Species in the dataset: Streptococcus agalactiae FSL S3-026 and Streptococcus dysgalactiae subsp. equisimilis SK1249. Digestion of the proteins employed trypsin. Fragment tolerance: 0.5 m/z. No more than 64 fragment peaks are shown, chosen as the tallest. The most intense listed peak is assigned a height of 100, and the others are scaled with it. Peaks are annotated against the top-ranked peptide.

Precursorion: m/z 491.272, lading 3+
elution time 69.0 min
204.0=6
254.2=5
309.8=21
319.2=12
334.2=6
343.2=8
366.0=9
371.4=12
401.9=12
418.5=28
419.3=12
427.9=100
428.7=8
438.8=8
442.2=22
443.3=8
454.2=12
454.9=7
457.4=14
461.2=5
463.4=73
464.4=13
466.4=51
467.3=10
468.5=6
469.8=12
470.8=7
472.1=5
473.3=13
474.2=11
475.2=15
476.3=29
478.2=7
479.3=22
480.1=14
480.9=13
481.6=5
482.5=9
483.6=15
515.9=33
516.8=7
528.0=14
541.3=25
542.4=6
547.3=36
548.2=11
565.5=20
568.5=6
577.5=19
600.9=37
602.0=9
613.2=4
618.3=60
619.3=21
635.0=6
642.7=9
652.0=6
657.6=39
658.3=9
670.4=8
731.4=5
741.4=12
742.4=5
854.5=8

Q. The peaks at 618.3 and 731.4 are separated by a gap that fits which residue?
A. Measured gap 113.1 versus residue mass 113.1: a match to leucine or isoleucine (L/I).

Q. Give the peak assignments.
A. 204.0 y2; 254.2 b3-H2O; 309.8 y6^2; 319.2 y3; 343.2 b4; 371.4 b8^2; 401.9 y8^2; 427.9 b9^2; 442.2 b5; 443.3 b5 13C; 463.4 b10^2; 466.4 y9^2; 515.9 y10^2; 528.0 b11^2; 541.3 b6; 542.4 b6 13C; 547.3 y5; 548.2 y5 13C; 565.5 y11^2; 577.5 b12^2; 600.9 y12^2; 618.3 y6; 619.3 y6 13C; 635.0 b13^2; 657.6 y13^2; 670.4 b7; 731.4 y7; 741.4 b8; 742.4 b8 13C; 854.5 b9

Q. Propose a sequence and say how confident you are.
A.
* GTIAVVEAIAEVDGK - 99%

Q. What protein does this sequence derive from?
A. 3-hydroxyacyl-[acyl-carrier-protein] dehydratase FabZ (fabZ, Q8E720, Streptococcus agalactiae), residues 113 to 127.

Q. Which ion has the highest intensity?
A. m/z 427.9, ion b9^2, the first 9 residues (GTIAVVEAI), charge 2+.